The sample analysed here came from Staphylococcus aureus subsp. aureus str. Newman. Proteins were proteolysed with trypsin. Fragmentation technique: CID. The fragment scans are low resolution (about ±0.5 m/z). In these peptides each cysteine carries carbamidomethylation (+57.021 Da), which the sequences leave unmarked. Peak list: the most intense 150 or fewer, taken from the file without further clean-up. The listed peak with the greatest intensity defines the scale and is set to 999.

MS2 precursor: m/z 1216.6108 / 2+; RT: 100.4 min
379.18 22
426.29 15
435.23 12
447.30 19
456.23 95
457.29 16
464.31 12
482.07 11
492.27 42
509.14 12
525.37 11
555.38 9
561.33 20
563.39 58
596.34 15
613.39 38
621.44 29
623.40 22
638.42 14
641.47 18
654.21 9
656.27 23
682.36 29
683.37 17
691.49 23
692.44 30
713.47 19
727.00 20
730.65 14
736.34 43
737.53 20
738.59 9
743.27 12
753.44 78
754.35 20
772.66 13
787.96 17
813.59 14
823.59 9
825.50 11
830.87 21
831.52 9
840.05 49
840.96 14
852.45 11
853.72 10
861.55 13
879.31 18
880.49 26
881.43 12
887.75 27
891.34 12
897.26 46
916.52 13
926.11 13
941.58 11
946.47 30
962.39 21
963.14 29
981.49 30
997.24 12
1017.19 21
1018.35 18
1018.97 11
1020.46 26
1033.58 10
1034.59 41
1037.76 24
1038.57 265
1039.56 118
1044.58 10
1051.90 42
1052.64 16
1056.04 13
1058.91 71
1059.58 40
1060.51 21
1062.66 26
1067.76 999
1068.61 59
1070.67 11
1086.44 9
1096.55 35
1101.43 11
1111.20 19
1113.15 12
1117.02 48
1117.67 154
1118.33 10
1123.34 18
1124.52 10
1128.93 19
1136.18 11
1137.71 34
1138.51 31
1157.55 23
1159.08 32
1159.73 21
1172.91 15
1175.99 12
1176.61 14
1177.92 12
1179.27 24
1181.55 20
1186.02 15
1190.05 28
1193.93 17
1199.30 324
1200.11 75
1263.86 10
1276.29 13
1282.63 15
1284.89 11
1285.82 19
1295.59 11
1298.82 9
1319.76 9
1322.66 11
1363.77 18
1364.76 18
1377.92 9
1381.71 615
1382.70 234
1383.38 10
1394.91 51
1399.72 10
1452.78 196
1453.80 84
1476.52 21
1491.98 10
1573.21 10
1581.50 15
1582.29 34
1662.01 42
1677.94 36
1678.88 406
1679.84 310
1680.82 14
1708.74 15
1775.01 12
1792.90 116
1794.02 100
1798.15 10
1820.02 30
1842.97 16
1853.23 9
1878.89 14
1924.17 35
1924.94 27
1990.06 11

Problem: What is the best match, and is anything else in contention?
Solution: QAVPLMNPEAPFVGTGMEHVAAR[Label:13C(6)15N(4)] [99%]

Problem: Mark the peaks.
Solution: 379.18 b4-NH3, 492.27 b5-NH3, 563.39 y5, 623.40 b6-NH3, 691.49 y13 2+, 692.44 y6, 736.34 b7-H2O, 840.05 y16 2+, 880.49 y8, 881.43 y8 isotope, 981.49 y9, 1020.46 y10-H2O, 1034.59 b10-NH3, 1038.57 y10, 1039.56 y10 isotope, 1067.76 y20 2+, 1117.02 y21 2+, 1137.71 y11, 1138.51 y11 isotope, 1381.71 y13, 1382.70 y13 isotope, 1394.91 b13, 1452.78 y14, 1453.80 y14 isotope, 1678.88 y16, 1679.84 y16 isotope, 1792.90 y17, 1794.02 y17 isotope

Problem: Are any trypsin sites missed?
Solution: None.

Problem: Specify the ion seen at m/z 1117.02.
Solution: At m/z 1117.02 the ion is y21 2+, which denotes the last 21 residues (VPLMNPEAPFVGTGMEHVAAR), charge 2+.

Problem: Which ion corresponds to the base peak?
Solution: At m/z 1067.76: y20 2+, corresponding to the last 20 residues (PLMNPEAPFVGTGMEHVAAR), charge 2+.

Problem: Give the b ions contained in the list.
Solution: b13.